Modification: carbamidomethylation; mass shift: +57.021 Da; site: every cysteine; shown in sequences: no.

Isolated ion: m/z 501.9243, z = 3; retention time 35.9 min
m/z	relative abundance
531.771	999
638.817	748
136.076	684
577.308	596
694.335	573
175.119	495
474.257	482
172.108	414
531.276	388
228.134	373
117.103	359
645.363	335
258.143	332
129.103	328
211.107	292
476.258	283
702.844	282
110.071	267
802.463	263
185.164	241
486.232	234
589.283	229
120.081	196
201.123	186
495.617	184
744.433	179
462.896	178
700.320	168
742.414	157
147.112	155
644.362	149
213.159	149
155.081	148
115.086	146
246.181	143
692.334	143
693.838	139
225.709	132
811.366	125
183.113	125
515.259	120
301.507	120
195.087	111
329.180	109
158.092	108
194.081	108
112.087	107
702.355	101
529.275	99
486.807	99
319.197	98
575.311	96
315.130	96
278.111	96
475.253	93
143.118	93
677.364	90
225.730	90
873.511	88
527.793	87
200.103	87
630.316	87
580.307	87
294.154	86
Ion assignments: 112.087 -> immonium R-NH3 | 120.081 -> immonium F | 158.092 -> y1-NH3 | 175.119 -> y1 | 211.107 -> b2-NH3 | 228.134 -> b2 | 474.257 -> y8++ | 476.258 -> y4 | 486.232 -> int(VDDR) | 531.771 -> y9++ | 589.283 -> y10++ | 638.817 -> y11++ | 693.838 -> y12-H2O++ | 694.335 -> y12-NH3++ | 702.844 -> y12++
Proposed peptide: VQVDDRTDVPFGR, near certain
Modified residues: none; Chemical formula: C64H102N20O22; Error: +2.2 ppm; Explained intensity: 39%; Bonds covered: 7 of 12; Observed mass: 1502.751 Da

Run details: Sample source (organism): Streptomyces peucetius subsp. caesius. enzyme=trypsin. Spectra were acquired by HCD fragmentation; the instrument was Q Exactive HF.